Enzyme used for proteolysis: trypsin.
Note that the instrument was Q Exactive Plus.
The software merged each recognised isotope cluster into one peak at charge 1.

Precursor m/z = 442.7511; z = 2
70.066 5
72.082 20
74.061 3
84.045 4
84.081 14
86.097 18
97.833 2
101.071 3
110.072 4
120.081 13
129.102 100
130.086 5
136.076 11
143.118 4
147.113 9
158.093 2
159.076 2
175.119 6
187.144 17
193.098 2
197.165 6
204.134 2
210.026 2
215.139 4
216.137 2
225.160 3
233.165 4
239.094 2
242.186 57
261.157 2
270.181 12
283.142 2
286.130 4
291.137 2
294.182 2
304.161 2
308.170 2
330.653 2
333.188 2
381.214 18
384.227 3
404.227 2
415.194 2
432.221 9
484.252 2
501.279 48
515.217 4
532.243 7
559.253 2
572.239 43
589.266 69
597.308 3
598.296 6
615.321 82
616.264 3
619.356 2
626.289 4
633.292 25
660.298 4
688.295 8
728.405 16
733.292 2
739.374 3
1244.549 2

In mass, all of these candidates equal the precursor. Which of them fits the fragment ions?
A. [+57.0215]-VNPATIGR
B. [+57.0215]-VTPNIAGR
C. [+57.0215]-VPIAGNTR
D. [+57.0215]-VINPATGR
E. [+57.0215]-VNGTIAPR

It is D, [+57.0215]-VINPATGR. Matched b and y fragment ions: 2 for A, 2 for B, 2 for C, 9 for D and 2 for E.

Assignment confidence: fairly confident
Ion assignments: 129.102: a1 | 615.321: y6 | 242.186: a2 | 501.279: y5 | 72.082: V immonium | 86.097: L/I immonium | 728.405: y7 | 270.181: b2 | 598.296: y6-NH3 | 175.119: y1 | 70.066: P immonium | 74.061: T immonium | 384.227: b3 | 597.308: y6-H2O | 404.227: y4 | 159.076: int TG | 158.093: y1-NH3 | 484.252: y5-NH3 | 333.188: y3 | 283.142: int NPA | 308.170: y6(2+)